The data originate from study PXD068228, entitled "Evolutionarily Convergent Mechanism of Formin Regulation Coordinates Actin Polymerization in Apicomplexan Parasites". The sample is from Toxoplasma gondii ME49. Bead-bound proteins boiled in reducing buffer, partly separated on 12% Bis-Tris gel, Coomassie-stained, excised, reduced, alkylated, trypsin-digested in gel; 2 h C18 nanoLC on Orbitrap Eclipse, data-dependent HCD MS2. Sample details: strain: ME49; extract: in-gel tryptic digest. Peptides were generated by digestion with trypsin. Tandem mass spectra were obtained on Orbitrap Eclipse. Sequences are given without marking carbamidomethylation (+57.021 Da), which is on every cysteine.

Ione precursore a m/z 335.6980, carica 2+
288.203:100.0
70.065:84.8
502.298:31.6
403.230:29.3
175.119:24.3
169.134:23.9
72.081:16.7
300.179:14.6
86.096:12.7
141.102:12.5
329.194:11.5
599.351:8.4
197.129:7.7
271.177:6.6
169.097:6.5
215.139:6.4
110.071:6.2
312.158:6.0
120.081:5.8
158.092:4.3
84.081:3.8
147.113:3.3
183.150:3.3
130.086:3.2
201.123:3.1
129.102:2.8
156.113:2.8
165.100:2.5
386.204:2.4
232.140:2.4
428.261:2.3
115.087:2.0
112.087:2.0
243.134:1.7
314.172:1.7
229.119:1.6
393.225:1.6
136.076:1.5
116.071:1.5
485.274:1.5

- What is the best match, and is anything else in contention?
  APVGAGAK - 98%

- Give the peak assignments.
  70.065 = imm(P), 72.081 = imm(V), 84.081 = imm(K-NH3), 129.102 = y1-H2O, 130.086 = y1-NH3, 141.102 = a2, 147.113 = y1, 169.097 = b2, 169.134 = internal-PV-CO, 197.129 = internal-PV, 201.123 = y2-NH3, 300.179 = y7++, 386.204 = y5-NH3, 403.230 = y5, 485.274 = y6-NH3, 502.298 = y6, 599.351 = y7